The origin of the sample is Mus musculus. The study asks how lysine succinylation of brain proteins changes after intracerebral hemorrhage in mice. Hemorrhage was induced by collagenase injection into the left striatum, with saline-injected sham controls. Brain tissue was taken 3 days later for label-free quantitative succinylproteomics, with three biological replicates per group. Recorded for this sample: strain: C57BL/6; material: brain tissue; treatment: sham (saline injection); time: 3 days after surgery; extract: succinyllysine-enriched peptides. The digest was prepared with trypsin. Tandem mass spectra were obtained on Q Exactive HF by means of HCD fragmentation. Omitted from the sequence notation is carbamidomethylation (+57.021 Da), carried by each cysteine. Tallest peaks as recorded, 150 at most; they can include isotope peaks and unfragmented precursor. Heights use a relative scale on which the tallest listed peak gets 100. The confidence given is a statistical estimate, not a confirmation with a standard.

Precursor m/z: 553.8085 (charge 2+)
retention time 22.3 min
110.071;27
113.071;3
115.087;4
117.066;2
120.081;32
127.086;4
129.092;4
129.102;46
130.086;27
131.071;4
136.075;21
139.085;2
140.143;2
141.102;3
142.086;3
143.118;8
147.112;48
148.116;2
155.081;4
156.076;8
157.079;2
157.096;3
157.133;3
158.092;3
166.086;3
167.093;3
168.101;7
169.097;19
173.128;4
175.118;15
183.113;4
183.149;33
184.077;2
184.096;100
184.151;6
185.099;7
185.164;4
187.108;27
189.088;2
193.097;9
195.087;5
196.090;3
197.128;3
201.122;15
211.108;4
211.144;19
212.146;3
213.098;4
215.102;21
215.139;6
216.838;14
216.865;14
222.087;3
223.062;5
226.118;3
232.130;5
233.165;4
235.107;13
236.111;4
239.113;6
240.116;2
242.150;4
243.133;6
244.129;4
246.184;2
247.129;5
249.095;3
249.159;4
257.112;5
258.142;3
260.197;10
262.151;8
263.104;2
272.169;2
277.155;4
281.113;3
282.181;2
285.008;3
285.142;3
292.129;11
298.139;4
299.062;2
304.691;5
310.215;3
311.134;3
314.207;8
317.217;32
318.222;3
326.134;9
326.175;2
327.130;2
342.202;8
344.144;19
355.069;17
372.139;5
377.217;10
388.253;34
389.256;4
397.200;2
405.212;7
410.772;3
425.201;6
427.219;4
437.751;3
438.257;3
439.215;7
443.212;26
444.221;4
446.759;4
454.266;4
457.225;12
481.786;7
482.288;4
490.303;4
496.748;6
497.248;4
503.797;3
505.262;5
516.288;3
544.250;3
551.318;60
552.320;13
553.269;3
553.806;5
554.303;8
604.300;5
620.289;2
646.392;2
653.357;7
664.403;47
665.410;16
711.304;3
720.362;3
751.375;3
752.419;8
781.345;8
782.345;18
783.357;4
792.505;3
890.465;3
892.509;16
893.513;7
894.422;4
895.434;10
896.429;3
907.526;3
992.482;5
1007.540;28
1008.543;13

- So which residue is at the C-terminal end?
  K, that is, lysine.

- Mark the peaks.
  147.11 is y1, 260.20 is y2, 317.22 is y3, 388.25 is y4, 551.32 is y5, 664.40 is y6, 892.51 is y7, 446.76 is y7^2, 1007.54 is y8, 215.10 is b2, 443.21 is b3, 129.10 is y1-H2O, 130.09 is y1-NH3, 425.20 is b3-H2O, 187.11 is a2, 553.81 is precursor^2, 242.15 is internal-AGL, 292.13 is internal-YAG, 405.21 is internal-LYAG, 457.23 is internal-DK[Succinyl]L, 505.26 is internal-K[Succinyl]LY, 620.29 is internal-DK[Succinyl]LY, 136.08 is Y immonium, 148.12 is y1 M+1, 318.22 is y3 M+1, 389.26 is y4 M+1, 552.32 is y5 M+1, 665.41 is y6 M+1, 893.51 is y7 M+1, 1008.54 is y8 M+1

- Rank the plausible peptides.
  VDK[Succinyl]LYAGLK
How sure: firm, 99%
Close rivals: -

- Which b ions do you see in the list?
  b2 and b3.

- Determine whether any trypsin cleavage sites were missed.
  None.